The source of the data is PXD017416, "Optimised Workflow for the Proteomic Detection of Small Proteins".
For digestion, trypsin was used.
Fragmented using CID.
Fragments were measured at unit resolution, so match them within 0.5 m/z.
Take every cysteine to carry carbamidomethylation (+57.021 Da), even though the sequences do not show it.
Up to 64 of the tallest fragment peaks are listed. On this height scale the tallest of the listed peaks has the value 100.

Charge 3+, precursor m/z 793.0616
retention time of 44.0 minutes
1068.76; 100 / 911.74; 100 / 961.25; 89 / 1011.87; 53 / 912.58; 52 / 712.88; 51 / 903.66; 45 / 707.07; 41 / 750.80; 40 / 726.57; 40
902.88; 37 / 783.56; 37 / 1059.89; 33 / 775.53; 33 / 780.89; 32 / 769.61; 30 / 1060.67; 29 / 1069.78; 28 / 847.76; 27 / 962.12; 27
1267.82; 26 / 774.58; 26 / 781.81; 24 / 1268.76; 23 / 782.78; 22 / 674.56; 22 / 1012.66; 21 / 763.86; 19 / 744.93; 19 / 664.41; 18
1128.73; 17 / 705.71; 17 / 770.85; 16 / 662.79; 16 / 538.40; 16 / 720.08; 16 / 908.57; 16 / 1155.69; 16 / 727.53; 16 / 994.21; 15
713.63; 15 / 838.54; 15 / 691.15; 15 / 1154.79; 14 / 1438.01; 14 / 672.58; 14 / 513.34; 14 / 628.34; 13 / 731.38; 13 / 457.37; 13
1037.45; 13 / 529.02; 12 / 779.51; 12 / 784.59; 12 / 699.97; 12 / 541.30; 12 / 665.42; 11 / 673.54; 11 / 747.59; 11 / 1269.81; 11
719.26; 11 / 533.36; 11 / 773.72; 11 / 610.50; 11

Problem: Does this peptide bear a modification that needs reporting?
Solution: No, none to report.

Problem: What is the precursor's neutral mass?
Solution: 2376.163 Da, found by subtracting 1.00728 from the m/z and multiplying the difference by 3.

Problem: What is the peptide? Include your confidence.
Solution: AGINTVQELANKTEEDMMKVR
Chance of being right: 99%

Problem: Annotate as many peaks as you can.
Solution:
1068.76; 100 y18^2 / 911.74; 100 y15^2 / 961.25; 89 y16^2 / 1011.87; 53 y17^2 / 912.58; 52 ? / 712.88; 51 y18^3 / 903.66; 45 ? / 707.07; 41 ? / 750.80; 40 y19^3 / 726.57; 40 y12^2
902.88; 37 ? / 783.56; 37 ? / 1059.89; 33 ? / 775.53; 33 ? / 780.89; 32 ? / 769.61; 30 y20^3 / 1060.67; 29 ? / 1069.78; 28 ? / 847.76; 27 y14^2 / 962.12; 27 ?
1267.82; 26 ? / 774.58; 26 ? / 781.81; 24 ? / 1268.76; 23 ? / 782.78; 22 ? / 674.56; 22 ? / 1012.66; 21 ? / 763.86; 19 ? / 744.93; 19 ? / 664.41; 18 y5
1128.73; 17 ? / 705.71; 17 ? / 770.85; 16 ? / 662.79; 16 ? / 538.40; 16 b6-18 / 720.08; 16 ? / 908.57; 16 y7 or b9-18 / 1155.69; 16 ? / 727.53; 16 ? / 994.21; 15 ?
713.63; 15 ? / 838.54; 15 ? / 691.15; 15 y11^2 / 1154.79; 14 ? / 1438.01; 14 ? / 672.58; 14 ? / 513.34; 14 ? / 628.34; 13 ? / 731.38; 13 ? / 457.37; 13 b5
1037.45; 13 y8 / 529.02; 12 ? / 779.51; 12 y6 / 784.59; 12 ? / 699.97; 12 ? / 541.30; 12 ? / 665.42; 11 ? / 673.54; 11 ? / 747.59; 11 ? / 1269.81; 11 ?
719.26; 11 ? / 533.36; 11 y4 / 773.72; 11 ? / 610.50; 11 ?

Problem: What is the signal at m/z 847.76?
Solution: m/z 847.76 corresponds to y14^2, i.e. the last 14 residues (ELANKTEEDMMKVR), charge 2+.

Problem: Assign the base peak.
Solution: Ion y18^2 is the peak at m/z 1068.76: the last 18 residues (NTVQELANKTEEDMMKVR), charge 2+.

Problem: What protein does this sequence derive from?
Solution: DNA-directed RNA polymerase subunit alpha (rpoA, P20429), residues 269 to 289.

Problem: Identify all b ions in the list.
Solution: b5.